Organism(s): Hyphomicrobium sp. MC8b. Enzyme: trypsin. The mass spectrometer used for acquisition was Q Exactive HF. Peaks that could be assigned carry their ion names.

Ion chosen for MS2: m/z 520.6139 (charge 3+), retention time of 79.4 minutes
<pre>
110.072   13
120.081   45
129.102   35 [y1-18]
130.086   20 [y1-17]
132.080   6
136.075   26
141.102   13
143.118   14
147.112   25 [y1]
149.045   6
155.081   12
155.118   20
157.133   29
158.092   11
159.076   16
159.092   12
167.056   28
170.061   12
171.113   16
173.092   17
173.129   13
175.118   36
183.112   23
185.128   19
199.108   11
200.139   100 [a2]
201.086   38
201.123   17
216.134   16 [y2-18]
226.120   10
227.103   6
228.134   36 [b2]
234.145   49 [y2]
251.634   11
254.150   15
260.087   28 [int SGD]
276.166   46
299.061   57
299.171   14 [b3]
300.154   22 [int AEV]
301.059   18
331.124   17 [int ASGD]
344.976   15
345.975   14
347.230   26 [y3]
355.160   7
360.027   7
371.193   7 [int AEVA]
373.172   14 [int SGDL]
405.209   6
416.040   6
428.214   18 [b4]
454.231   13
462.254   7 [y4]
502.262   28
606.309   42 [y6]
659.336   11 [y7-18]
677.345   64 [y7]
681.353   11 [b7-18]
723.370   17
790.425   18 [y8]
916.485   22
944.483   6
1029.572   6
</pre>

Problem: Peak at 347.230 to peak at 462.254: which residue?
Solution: Measured gap 115.024 versus residue mass 115.027: a match to aspartate (D).

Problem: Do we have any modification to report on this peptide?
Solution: No, none.

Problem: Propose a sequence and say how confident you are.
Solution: NIAEVATAIASGDLSK [99%]

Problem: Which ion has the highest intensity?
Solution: The identity of the m/z 200.139 peak is a2: the first 2 residues (NI), charge 1+, minus CO.